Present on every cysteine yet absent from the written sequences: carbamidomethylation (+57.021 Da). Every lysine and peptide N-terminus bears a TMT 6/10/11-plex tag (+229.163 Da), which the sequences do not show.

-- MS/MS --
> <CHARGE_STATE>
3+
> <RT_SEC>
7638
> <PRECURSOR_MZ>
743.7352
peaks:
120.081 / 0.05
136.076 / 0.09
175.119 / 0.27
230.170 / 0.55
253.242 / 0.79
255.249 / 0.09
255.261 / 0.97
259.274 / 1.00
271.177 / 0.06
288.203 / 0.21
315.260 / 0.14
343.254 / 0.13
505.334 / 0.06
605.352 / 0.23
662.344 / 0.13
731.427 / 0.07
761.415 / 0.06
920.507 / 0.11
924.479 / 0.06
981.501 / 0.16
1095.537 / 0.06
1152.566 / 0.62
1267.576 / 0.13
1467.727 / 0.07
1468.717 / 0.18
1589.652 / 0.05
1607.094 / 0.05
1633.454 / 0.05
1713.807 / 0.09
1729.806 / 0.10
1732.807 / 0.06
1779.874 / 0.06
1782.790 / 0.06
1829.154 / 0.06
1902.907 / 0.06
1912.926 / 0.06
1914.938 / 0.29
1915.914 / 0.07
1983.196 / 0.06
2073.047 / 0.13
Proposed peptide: IFDKDGNGYVSASELR - 0.99
Modified residues: only the fixed ones
Formula: C93[13C]8H159N23[15N]2O31
Bonds covered: 10 of 15
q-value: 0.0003
Residues the ladder does not order: F2-D3, K4-D5, S11-E14
Peaks accounted for: 1152.566 y11, 230.170 intact tag, 175.119 y1, 605.352 b3, 288.203 y2, 981.501 y9, 315.260 a1, 662.344 y6, 343.254 b1, 136.076 immonium Y, 761.415 y7, 271.177 y2-NH3, 924.479 y8, 1095.537 y10, 120.081 immonium F

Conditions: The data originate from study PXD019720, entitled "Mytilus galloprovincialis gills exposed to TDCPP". The sample was taken from Mytilus galloprovincialis. Sample details: run type: fraction series; material: gills; mixed conditions: control, solvent control (acetone) and TDCPP 10 µg/L at 7 and 28 days; extract: high pH reversed-phase peptide fraction; fraction: fraction 5. Proteins were cut into peptides with trypsin. Measured on LTQ Orbitrap Elite.